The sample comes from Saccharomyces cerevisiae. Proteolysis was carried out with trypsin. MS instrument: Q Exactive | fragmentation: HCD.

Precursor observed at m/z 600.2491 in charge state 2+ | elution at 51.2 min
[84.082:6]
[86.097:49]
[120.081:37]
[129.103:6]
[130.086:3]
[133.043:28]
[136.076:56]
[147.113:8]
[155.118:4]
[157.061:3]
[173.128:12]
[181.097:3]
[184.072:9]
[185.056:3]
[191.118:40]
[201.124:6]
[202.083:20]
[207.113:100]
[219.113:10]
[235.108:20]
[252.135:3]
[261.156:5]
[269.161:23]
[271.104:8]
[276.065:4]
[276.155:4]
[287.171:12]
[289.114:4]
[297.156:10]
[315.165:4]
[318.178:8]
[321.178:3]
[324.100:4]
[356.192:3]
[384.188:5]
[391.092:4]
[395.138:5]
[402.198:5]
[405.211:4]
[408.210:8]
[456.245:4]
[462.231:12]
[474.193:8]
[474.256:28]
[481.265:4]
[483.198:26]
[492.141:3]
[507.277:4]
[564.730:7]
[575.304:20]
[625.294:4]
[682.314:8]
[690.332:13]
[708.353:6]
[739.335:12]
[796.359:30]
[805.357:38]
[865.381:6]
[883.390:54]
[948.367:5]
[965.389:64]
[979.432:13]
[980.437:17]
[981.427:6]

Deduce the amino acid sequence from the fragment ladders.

Charge 2+ and m/z 600.2491 put the neutral mass of the precursor at 1198.484 Da.

Reading from the C-terminal end, the y series starts at water plus a proton (19.018):
y1 147.113: +128.095 = K
y2 276.155: +129.042 = E
y4 474.256: +198.101 = a gap that may be P + T (this step gives no order)
y5 575.304: +101.048 = T
y6 690.332: +115.028 = D
y7 805.357: +115.025 = D
y8 965.389: +160.032 = C(+57.02)
From the last y ion to the whole peptide (MH+): 234.10 = a gap that may be A + Y, or F + S, or H + P (this step gives no order)

Take a proton (1.007) as the start and read the b series from the N-terminus:
b2 235.108: +234.101 = a gap that may be A + Y, or F + S, or H + P (this step gives no order)
b3 395.138: +160.030 = C(+57.02)

These singly charged ions give only part of the sequence: [234.101 Da]C(cam)DDT[198.101 Da]EK.

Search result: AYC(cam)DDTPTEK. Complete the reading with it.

The gap of 234.101 is AY, calculated 234.100.
The gap of 198.101 is PT, calculated 198.100.
Peptide mass: 1198.481 Da (calculated).

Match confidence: 0.99
Explained peaks:
y1: 147.113
y2: 276.155
y4: 474.256
y5: 575.304
y6: 690.332
y7: 805.357
y8: 965.389
y8++: 483.198
y9++: 564.730
b2: 235.108
b3: 395.138
y1-H2O: 129.103
y1-NH3: 130.086
y4-H2O: 456.245
y8-NH3: 948.367
y8-H2O++: 474.193
a2: 207.113
internal C(cam)D: 276.065
internal YC(cam): 324.100
internal C(cam)DD: 391.092
internal C(cam)DDT: 492.141
K-NH3 immonium: 84.082
C(cam) immonium: 133.043
Y immonium: 136.076
Probably co-isolated: GGSISGGGYGSGGGK [z=2] - b3 202.083, y3 261.156, b4 315.165, y4 318.178, b5 402.198, y5 405.211, y6 462.231, y7 625.294, y8 682.314, y9 739.335, y10 796.359, y11 883.390